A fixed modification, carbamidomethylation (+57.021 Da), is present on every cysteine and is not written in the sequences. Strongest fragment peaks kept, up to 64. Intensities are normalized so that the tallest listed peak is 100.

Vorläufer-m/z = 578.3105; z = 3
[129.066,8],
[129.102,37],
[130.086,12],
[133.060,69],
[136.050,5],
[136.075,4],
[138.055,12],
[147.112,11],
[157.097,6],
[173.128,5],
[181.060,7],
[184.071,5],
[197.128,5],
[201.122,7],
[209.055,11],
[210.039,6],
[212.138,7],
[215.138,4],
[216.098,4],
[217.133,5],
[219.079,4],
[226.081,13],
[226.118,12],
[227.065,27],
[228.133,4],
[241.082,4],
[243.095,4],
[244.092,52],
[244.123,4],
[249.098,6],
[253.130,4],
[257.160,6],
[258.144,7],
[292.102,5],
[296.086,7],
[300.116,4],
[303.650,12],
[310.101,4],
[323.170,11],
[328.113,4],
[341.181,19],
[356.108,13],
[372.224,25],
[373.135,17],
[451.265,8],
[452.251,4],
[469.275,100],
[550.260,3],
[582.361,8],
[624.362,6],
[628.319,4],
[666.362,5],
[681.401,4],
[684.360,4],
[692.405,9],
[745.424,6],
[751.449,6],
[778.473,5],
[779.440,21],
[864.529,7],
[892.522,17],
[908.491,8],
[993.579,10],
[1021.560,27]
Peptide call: DQELSPREPVLPPQK (prob. 99%)
Elemental formula: C76H125N21O25
Theoretical neutral mass: 1731.9155 Da
Error: -3.4 ppm
Explained intensity: 54%
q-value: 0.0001
Protein: NADH dehydrogenase [ubiquinone] 1 beta subcomplex subunit 6 (NDUFB6, O95139)
Organism: Homo sapiens
Peaks accounted for:
| m/z | ion |
|---|---|
| 147.11 | y1+ |
| 372.22 | y3+ |
| 469.28 | y4+ |
| 582.36 | y5+ |
| 778.47 | y7+ |
| 624.36 | y11++ |
| 745.42 | y13++ |
| 244.09 | b2+ |
| 373.14 | b3+ |
| 129.10 | y1-H2O+ |
| 130.09 | y1-NH3+ |
| 257.16 | y2-H2O+ |
| 258.14 | y2-NH3+ |
| 451.27 | y4-H2O+ |
| 452.25 | y4-NH3+ |
| 226.08 | b2-H2O+ |
| 227.07 | b2-NH3+ |
| 356.11 | b3-NH3+ |
| 216.10 | a2+ |
| 173.13 | internal LS-CO |
| 197.13 | internal PV |
| 201.12 | internal LS |
| 226.12 | internal PQ |
| 323.17 | internal PPQ |
| 692.41 | internal PREPVL |

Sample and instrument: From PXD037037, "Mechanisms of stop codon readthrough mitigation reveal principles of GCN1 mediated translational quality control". The study's record names Caenorhabditis elegans and Homo sapiens. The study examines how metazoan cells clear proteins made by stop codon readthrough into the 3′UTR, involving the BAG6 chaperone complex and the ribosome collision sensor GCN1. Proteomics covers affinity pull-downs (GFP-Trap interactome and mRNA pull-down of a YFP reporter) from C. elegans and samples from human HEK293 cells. Peptides were generated by digestion with trypsin. Mass spectrometer: Q Exactive HF. Fragmentation method: HCD.